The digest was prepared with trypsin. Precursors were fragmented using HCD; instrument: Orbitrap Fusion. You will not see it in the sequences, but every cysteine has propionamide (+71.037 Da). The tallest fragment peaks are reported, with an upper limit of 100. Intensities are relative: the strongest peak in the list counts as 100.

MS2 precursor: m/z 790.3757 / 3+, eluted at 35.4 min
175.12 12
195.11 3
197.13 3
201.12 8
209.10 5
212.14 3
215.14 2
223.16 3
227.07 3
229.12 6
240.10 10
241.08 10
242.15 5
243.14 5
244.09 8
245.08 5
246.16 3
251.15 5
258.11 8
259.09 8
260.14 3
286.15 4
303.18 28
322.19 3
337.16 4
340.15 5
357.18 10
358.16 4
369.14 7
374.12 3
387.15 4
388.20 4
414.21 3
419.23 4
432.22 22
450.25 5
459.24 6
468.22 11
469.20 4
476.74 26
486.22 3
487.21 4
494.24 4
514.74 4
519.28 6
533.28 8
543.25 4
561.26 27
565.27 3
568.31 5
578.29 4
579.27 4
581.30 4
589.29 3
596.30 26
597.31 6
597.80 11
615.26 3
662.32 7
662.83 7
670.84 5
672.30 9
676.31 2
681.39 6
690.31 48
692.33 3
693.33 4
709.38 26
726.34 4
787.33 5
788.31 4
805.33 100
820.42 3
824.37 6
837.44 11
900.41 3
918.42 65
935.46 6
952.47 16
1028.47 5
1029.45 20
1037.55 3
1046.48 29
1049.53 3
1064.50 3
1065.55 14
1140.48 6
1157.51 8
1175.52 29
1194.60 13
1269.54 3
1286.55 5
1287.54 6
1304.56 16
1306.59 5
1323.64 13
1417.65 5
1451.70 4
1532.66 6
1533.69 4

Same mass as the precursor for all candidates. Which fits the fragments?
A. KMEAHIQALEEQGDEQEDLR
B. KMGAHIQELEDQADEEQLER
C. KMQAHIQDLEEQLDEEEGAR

The answer is C.

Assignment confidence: high
Assigned peaks: 175.12: y1, 246.16: y2, 303.18: y3, 432.22: y4, 561.26: y5, 690.31: y6, 805.33: y7, 918.42: y8, 1046.48: y9, 1175.52: y10, 1304.56: y11, 1417.65: y12, 1532.66: y13, 260.14: b2, 388.20: b3, 459.24: b4, 596.30: b5, 709.38: b6, 837.44: b7, 419.23: b7++, 952.47: b8, 476.74: b8++, 1065.55: b9, 533.28: b9++, 1194.60: b10, 597.80: b10++, 1323.64: b11, 662.32: b11++, 1451.70: b12, 286.15: y3-NH3, 414.21: y4-H2O, 543.25: y5-H2O, 672.30: y6-H2O, 787.33: y7-H2O, 788.31: y7-NH3, 900.41: y8-H2O, 1028.47: y9-H2O, 1029.45: y9-NH3, 514.74: y9-H2O++, 1157.51: y10-H2O, 1286.55: y11-H2O, 1287.54: y11-NH3, 578.29: b5-H2O, 579.27: b5-NH3, 820.42: b7-NH3, 589.29: b10-NH3++, 568.31: a5, 681.39: a6, 1037.55: a9, 201.12: int. DL-CO, 209.10: int. AH, 215.14: int. LE-CO, 223.16: int. HI-CO, 227.07: int. DE-H2O, 229.12: int. DL, 240.10: int. EQ-H2O, 241.08: int. EE-H2O, 242.15: int. IQ, 243.14: int. LE, 244.09: int. QD, 245.08: int. DE, 251.15: int. HI, 258.11: int. EQ, 259.09: int. EE, 322.19: int. AHI, 337.16: int. QAH, 340.15: int. DLE-H2O, 357.18: int. IQD, 358.16: int. DLE, 369.14: int. EEQ-H2O, 374.12: int. DEE, 387.15: int. EEQ, 450.25: int. QAHI, 486.22: int. QDLE, 487.21: int. DLEE, 494.24: int. HIQD, 662.83: b11++ isotope